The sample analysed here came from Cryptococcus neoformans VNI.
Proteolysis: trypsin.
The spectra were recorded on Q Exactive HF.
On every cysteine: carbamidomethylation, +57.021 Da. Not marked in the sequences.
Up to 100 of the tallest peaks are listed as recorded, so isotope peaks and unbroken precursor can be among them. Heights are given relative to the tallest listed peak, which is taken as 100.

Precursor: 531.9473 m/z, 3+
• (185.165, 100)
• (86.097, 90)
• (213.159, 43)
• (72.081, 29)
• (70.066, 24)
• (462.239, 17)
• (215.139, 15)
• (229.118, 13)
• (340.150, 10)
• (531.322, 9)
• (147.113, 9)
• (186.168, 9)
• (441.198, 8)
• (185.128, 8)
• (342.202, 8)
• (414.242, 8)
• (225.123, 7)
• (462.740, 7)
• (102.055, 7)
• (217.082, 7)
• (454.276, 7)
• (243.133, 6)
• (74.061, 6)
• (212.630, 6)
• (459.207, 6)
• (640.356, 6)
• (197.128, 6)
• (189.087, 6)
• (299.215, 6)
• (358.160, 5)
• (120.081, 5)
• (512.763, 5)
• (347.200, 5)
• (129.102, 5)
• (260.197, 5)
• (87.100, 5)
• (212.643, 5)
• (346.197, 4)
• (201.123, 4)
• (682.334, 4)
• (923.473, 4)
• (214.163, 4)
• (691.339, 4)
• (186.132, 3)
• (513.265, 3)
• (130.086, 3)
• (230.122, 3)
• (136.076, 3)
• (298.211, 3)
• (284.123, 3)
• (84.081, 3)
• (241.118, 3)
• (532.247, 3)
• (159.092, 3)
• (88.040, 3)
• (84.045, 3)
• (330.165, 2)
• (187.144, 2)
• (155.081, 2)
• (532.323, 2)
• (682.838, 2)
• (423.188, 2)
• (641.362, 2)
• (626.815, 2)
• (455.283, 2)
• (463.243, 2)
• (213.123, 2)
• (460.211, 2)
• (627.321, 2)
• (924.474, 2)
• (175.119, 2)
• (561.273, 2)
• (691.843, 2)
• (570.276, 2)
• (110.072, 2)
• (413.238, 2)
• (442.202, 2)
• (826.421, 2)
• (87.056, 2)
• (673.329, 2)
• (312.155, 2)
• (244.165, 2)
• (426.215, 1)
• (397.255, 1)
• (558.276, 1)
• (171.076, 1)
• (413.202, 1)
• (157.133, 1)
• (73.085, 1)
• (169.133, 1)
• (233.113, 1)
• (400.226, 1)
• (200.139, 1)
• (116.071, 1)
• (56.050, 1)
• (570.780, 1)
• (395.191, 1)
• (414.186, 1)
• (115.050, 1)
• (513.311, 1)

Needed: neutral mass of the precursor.
1592.820 Da [(m/z − 1.00728) × 3].

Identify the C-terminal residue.
K, lysine.

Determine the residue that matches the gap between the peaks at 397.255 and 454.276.
For a gap of 57.021, the match is glycine (G), with residue mass 57.021.

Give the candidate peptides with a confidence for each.
LVELDTPGEWGHIK 99%

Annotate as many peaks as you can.
70.066  Imm-P
72.081  Imm-V
73.085  Imm-V 13C
74.061  y1++
84.045  Imm-E-H2O
84.081  Imm-K-NH3
86.097  Imm-L/I
87.100  Imm-L/I 13C
88.040  Imm-D
102.055  Imm-E
110.072  Imm-H
129.102  y1-H2O
130.086  y1-NH3
147.113  y1
155.081  int(PG)
159.092  Imm-W
185.165  a2
186.168  a2 13C
189.087  int(DT-CO)
201.123  int(VE-CO)
213.159  b2
214.163  b2 13C
215.139  int(EL-CO)
217.082  int(DT)
225.123  int(EL-H2O)
229.118  int(VE)
230.122  int(VE) 13C
243.133  int(EL)
260.197  y2
284.123  int(PGE)
312.155  int(LDT-H2O)
330.165  int(LDT)
340.150  int(ELD-H2O)
342.202  b3
358.160  int(ELD)
397.255  y3
454.276  y4
455.283  y4 13C
459.207  int(ELDT)
460.211  int(ELDT) 13C
462.239  y8++
462.740  y8++ 13C
463.243  y8++ 13C2
512.763  y9++
513.265  y9++ 13C
561.273  y10-H2O++
570.276  y10++
570.780  y10++ 13C
626.815  y11++
627.321  y11++ 13C
640.356  y5
641.362  y5 13C
682.334  y12-H2O++
682.838  y12-H2O++ 13C
691.339  y12++
691.843  y12++ 13C
826.421  y7
923.473  y8
924.474  y8 13C

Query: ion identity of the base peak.
The peak at m/z 185.165 belongs to a2, i.e. the first 2 residues (LV), charge 1+, minus CO.

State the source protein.
Aspartate aminotransferase (CNAG_06088, J9W2G0), residues 361 to 374.

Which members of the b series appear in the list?
b2 and b3.